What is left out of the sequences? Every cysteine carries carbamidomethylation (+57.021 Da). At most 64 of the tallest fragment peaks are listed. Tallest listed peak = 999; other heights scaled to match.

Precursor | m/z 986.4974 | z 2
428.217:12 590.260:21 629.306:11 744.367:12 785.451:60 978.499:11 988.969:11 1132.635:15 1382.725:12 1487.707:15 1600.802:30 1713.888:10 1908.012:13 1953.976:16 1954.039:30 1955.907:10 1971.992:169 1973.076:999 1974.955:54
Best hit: M[+15.9949]AGSGAVSYSFLPAESIIR, probability 60%
Neutral mass: 1970.980 Da
Annotated peaks:
- 590.26: b7
- 785.45: y7
- 1132.64: y10
- 1382.73: y12
- 1971.99: p
Probable co-eluting peptide: KAWNESTSEILNNLILK, charge 2, m/z 987.04; its peaks: b5 629.31, b13 1487.71, b14 1600.80, b15 1713.89

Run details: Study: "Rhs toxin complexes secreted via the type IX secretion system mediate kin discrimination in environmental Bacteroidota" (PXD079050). Material from Chryseobacterium nematophagum was analysed. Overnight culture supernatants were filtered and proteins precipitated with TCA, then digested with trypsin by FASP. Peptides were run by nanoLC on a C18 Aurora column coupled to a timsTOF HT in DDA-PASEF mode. Sample conditions: material: culture supernatant (secreted proteins); time: overnight culture; extract: TCA precipitation. The peptides come from proteins digested with trypsin. MS instrument: timsTOF HT.